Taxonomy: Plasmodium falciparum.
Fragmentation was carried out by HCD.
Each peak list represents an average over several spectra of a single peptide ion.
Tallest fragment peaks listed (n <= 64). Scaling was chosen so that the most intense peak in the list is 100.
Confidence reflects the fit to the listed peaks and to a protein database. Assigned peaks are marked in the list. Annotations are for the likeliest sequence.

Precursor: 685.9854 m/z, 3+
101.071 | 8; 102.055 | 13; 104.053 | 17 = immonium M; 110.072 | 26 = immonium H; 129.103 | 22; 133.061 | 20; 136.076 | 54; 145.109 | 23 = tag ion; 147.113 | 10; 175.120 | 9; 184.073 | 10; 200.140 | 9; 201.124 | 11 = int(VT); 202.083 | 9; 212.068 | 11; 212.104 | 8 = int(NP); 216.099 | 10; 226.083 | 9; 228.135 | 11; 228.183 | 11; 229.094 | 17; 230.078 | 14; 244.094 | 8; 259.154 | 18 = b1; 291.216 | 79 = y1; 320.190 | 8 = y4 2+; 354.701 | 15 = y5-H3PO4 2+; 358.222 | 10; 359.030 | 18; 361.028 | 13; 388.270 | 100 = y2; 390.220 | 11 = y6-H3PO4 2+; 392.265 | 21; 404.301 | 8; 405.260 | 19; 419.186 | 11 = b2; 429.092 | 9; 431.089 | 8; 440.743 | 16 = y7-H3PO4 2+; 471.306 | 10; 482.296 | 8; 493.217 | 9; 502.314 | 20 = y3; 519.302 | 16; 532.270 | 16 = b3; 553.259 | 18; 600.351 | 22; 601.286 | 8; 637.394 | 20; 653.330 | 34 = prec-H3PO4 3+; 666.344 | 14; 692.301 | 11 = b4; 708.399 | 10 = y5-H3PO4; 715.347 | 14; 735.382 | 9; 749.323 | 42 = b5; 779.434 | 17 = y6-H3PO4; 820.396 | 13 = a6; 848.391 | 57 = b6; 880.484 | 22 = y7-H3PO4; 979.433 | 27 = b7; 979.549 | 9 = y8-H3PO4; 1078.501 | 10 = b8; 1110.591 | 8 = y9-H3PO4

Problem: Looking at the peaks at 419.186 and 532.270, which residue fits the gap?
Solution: Subtraction gives 113.084, which matches the residue mass of leucine or isoleucine (L/I) (113.084).

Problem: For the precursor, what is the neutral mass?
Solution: Neutral mass: 2054.934 Da; formula: (m/z − 1.00728) × 3.

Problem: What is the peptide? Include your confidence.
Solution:
1. [+144.1021]-NC[+57.0215]LC[+57.0215]GVMVTAS[+79.9663]HNPK[+144.1021] (prob. 99%)